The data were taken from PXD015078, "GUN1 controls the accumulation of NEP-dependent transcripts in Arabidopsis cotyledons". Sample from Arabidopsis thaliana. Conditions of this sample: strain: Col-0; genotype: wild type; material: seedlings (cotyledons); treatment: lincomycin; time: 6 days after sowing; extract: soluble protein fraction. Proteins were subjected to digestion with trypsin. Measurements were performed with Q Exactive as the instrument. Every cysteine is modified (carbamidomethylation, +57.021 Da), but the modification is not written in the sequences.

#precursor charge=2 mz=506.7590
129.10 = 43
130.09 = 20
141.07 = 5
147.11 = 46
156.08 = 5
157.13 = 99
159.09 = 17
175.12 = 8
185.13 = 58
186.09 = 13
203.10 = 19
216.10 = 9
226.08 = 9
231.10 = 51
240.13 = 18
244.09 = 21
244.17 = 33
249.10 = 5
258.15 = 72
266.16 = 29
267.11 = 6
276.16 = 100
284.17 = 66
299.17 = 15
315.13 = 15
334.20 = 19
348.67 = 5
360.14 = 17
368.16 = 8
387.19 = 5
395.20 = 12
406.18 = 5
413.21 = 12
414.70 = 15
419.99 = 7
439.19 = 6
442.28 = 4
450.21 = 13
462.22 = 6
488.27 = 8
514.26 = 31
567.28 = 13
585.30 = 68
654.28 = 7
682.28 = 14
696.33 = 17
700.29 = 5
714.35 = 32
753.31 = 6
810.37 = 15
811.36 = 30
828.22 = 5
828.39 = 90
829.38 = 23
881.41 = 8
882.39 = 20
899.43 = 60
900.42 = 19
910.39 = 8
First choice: LANEATEHK (prob. 99%)
Mods: none; Formula: C42H69N13O16; Calculated mass: 1011.4985 Da; Mass error: +4.9 ppm; Bonds covered: 8 of 8; Neutral mass: 1011.503 Da; Order taken from the database: none
Fragment annotation: [(129.10, "y1-H2O"), (130.09, "y1-NH3"), (147.11, "y1"), (157.13, "a2"), (185.13, "b2"), (186.09, "int(AN)"), (203.10, "int(TE-CO)"), (216.10, "int(NE-CO)"), (226.08, "int(NE-H2O)"), (231.10, "int(TE)"), (244.09, "int(NE)"), (249.10, "int(EH-H2O)"), (266.16, "y2-H2O"), (267.11, "int(EH)"), (284.17, "y2"), (299.17, "b3"), (315.13, "int(ANE)"), (348.67, "y6-H2O(2+)"), (368.16, "int(TEH)"), (395.20, "y3-H2O"), (406.18, "y7-NH3(2+)"), (413.21, "y3"), (414.70, "y7(2+)"), (439.19, "int(ATEH)"), (450.21, "y8(2+)"), (514.26, "y4"), (567.28, "y5-H2O"), (585.30, "y5"), (696.33, "y6-H2O"), (714.35, "y6"), (810.37, "y7-H2O"), (811.36, "y7-NH3"), (828.39, "y7"), (881.41, "y8-H2O"), (882.39, "y8-NH3"), (899.43, "y8")]